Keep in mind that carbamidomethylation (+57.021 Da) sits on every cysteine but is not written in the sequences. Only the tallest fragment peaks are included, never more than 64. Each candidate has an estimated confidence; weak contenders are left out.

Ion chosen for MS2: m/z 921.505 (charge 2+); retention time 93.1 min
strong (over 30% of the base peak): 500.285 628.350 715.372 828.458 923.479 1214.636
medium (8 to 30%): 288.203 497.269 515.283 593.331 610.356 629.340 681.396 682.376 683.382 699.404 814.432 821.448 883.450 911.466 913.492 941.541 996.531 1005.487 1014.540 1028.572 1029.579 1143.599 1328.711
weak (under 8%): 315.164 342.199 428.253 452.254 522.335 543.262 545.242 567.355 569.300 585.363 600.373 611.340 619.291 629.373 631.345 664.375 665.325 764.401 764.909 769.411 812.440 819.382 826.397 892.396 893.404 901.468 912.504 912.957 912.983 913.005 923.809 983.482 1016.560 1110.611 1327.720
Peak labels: 288.203 y2; 500.285 y4; 715.372 y6; 828.458 y7; 941.541 y8; 1028.572 y9; 1143.599 y10; 1214.636 y11; 1327.720 y12; 764.909 y14^2; 821.448 y15^2; 428.253 b4; 515.283 b5; 699.404 b7; 814.432 b8; 901.468 b9; 1014.540 b10; 812.440 y15-18^2; 497.269 b5-18; 610.356 b6-18; 611.340 b6-17; 681.396 b7-18; 682.376 b7-17; 883.450 b9-18; 996.531 b10-18; 1110.611 b11-17; 912.504 prec-18^2; 912.983 prec-17^2; 315.164 int LNS; 913.005 prec-18^2+i; 1029.579 y9+i
Hits:
  SLLNSLADSLLSQPDLR, 0.99
Monoisotopic mass: 1840.9894 Da
Explained intensity: 66%
Bond coverage: 12 of 16
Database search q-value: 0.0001
Observed mass: 1840.995 Da
Stretches of unproven order: S1-L2, S12-Q13, P14-D15, L16-R17

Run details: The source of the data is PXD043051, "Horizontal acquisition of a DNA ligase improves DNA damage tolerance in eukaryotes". The sample is from Adineta vaga. The sample: material: whole animal soluble protein extract. The digesting enzyme was trypsin. Recorded on timsTOF Pro.